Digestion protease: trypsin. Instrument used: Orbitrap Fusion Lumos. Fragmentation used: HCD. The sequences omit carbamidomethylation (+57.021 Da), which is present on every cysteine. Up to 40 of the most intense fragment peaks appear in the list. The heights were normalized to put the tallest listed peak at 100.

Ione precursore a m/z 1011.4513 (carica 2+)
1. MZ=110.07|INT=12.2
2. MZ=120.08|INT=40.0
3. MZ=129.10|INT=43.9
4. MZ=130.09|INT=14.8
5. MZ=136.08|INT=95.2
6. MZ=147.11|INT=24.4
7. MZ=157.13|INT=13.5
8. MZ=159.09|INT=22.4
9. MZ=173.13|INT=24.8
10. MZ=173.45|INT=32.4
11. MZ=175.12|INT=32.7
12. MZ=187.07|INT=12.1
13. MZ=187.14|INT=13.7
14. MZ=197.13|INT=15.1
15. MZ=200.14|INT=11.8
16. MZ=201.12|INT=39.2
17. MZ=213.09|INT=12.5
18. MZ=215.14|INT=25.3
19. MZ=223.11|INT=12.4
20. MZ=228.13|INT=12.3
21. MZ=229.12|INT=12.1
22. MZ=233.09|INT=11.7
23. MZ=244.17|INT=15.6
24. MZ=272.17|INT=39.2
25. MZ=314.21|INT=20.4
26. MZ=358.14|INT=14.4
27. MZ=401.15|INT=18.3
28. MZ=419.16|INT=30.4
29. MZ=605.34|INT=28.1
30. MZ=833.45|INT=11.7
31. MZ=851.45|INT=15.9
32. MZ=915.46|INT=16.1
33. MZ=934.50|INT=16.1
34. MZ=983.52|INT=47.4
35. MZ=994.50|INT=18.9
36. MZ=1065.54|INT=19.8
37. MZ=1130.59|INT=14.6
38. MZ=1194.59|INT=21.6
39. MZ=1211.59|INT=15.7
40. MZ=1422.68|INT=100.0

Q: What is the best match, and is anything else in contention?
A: EGYSYPMEMTLDYAVPR
Certainty: high

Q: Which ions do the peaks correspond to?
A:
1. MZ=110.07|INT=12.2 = ?
2. MZ=120.08|INT=40.0 = ?
3. MZ=129.10|INT=43.9 = ?
4. MZ=130.09|INT=14.8 = ?
5. MZ=136.08|INT=95.2 = immonium Y
6. MZ=147.11|INT=24.4 = ?
7. MZ=157.13|INT=13.5 = ?
8. MZ=159.09|INT=22.4 = ?
9. MZ=173.13|INT=24.8 = ?
10. MZ=173.45|INT=32.4 = ?
11. MZ=175.12|INT=32.7 = y1
12. MZ=187.07|INT=12.1 = b2
13. MZ=187.14|INT=13.7 = internal-TL-CO
14. MZ=197.13|INT=15.1 = internal-VP
15. MZ=200.14|INT=11.8 = ?
16. MZ=201.12|INT=39.2 = internal-LD-CO
17. MZ=213.09|INT=12.5 = ?
18. MZ=215.14|INT=25.3 = internal-TL
19. MZ=223.11|INT=12.4 = ?
20. MZ=228.13|INT=12.3 = ?
21. MZ=229.12|INT=12.1 = internal-LD
22. MZ=233.09|INT=11.7 = ?
23. MZ=244.17|INT=15.6 = ?
24. MZ=272.17|INT=39.2 = y2
25. MZ=314.21|INT=20.4 = ?
26. MZ=358.14|INT=14.4 = internal-PME
27. MZ=401.15|INT=18.3 = ?
28. MZ=419.16|INT=30.4 = b4-H2O
29. MZ=605.34|INT=28.1 = y5
30. MZ=833.45|INT=11.7 = y7
31. MZ=851.45|INT=15.9 = ?
32. MZ=915.46|INT=16.1 = ?
33. MZ=934.50|INT=16.1 = y8
34. MZ=983.52|INT=47.4 = ?
35. MZ=994.50|INT=18.9 = ?
36. MZ=1065.54|INT=19.8 = y9
37. MZ=1130.59|INT=14.6 = ?
38. MZ=1194.59|INT=21.6 = y10
39. MZ=1211.59|INT=15.7 = ?
40. MZ=1422.68|INT=100.0 = y12

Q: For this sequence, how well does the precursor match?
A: By calculation the m/z is 1011.4528, which means an error of -1.5 ppm.

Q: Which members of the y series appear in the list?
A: y1, y2, y5, y7, y8, y9, y10 and y12.

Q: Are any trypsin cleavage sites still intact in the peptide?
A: No site was missed.

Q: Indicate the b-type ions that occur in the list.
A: b2.